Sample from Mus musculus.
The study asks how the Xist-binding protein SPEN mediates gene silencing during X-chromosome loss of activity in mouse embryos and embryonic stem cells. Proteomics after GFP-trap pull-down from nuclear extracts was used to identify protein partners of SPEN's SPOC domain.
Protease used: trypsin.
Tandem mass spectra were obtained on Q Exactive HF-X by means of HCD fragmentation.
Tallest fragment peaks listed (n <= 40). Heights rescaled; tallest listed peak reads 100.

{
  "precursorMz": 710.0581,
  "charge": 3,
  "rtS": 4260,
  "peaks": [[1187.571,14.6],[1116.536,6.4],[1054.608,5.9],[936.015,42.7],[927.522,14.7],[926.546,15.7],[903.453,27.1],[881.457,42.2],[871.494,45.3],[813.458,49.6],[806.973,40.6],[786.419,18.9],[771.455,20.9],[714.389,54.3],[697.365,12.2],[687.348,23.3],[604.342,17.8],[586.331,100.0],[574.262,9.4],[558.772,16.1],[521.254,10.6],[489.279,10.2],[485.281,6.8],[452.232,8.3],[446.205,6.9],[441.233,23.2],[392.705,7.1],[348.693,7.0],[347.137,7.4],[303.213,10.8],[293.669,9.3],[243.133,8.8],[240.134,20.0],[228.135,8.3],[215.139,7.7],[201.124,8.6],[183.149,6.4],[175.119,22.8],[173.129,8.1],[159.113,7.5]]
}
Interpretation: GSLEEAEAERLLLIATEKR
Chance of being right: 90%
Could also be: nothing close
Modified residues: none
Elemental formula: C91H158N26O32
Monoisotopic mass: 2127.1535 Da
Error: -0.5 ppm
Bonds covered: 7 of 18
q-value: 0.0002
Protein: Anillin (Anln, Q8K298)
Position in protein: 747-765
Species: Mus musculus
Peak assignments:
* 175.119 = y1
* 303.213 = y2
* 604.342 = y5
* 771.455 = y13 2+
* 806.973 = y14 2+
* 871.494 = y15 2+
* 936.015 = y16 2+
* 586.331 = y5-H2O
* 293.669 = y5-H2O 2+
* 240.134 = b3-H2O
* 697.365 = b13-H2O 2+
* 173.129 = internal-SL-CO
* 201.124 = internal-SL
* 215.139 = internal-LE-CO
* 243.133 = internal-LE